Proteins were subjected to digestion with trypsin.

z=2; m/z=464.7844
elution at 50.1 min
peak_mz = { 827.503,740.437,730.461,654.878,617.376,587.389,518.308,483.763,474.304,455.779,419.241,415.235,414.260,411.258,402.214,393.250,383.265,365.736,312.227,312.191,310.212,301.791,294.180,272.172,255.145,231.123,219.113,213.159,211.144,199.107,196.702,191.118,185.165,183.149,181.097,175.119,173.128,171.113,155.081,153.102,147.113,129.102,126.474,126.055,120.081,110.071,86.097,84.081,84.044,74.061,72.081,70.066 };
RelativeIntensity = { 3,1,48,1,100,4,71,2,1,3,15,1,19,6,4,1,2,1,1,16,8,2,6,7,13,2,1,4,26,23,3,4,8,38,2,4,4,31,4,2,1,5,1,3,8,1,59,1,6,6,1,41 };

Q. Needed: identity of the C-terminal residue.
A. Arginine, symbol R.

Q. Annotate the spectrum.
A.
| m/z | ion |
|---|---|
| 70.066 | immonium P |
| 72.081 | immonium V |
| 74.061 | a1 |
| 86.097 | immonium L/I |
| 120.081 | immonium F |
| 171.113 | a2 |
| 175.119 | y1 |
| 181.097 | b2-H2O |
| 183.149 | int(PI-CO) |
| 185.165 | int(IV-CO) |
| 199.107 | b2 |
| 211.144 | int(PI) |
| 213.159 | int(IV) |
| 255.145 | y2-NH3 |
| 272.172 | y2 |
| 294.180 | b3-H2O |
| 310.212 | int(PIV) |
| 312.191 | b3 |
| 312.227 | int(IVV) |
| 365.736 | y6(2+) |
| 383.265 | a4 |
| 393.250 | b4-H2O |
| 402.214 | y3-NH3 |
| 411.258 | b4 |
| 414.260 | y7(2+) |
| 419.241 | y3 |
| 455.779 | prec-H2O(2+) |
| 518.308 | y4 |
| 617.376 | y5 |
| 730.461 | y6 |

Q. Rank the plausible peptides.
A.
1) TPIVVFPR | 99%

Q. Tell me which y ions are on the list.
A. y1, y2, y3, y4, y5, y6 and y7.

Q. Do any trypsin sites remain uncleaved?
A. None present.

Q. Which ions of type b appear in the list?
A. b2, b3 and b4.

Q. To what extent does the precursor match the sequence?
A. theoretical_mz=464.7844; error=+0.1 ppm.